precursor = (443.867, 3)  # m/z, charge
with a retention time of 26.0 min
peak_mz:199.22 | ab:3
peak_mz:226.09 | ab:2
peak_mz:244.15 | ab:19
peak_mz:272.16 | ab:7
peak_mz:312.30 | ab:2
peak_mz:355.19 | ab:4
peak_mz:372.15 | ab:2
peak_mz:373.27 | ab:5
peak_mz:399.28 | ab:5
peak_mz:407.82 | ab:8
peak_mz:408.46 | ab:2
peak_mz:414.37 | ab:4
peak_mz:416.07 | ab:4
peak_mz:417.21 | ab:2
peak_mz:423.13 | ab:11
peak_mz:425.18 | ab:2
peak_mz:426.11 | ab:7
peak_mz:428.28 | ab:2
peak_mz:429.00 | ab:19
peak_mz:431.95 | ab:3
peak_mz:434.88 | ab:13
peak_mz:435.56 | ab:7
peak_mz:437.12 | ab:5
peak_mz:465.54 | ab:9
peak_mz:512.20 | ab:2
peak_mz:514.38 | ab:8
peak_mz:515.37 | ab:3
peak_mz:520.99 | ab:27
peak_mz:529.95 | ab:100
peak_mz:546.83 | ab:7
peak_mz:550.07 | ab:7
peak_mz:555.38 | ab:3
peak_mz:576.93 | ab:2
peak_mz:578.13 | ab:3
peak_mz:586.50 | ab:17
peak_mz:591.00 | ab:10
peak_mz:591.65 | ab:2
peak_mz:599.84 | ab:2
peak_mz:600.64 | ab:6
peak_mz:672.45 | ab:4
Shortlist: {"[Carbamidomethyl]-TLEDQMNEHR": "favoured"}
Neutral mass: 1328.579 Da
Explained peaks:
244.15 → a2
272.16 → b2
312.30 → y2
373.27 → a3
407.82 → y6^2+
423.13 → y3-H2O
465.54 → y7^2+
520.99 → y8-H2O^2+
529.95 → y8^2+
555.38 → y4
586.50 → y9^2+

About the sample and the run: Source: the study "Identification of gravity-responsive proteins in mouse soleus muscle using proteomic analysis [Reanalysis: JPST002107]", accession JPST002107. Biological source: Mus musculus. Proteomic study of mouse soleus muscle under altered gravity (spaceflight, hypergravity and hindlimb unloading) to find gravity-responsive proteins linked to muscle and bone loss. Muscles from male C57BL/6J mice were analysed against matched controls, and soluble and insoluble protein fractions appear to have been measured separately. Conditions of this sample: strain: C57BL/6J; material: soleus muscle; treatment: hypergravity. Protease: trypsin. Acquisition was done on LTQ Orbitrap Elite. Fragment tolerance: 0.5 m/z.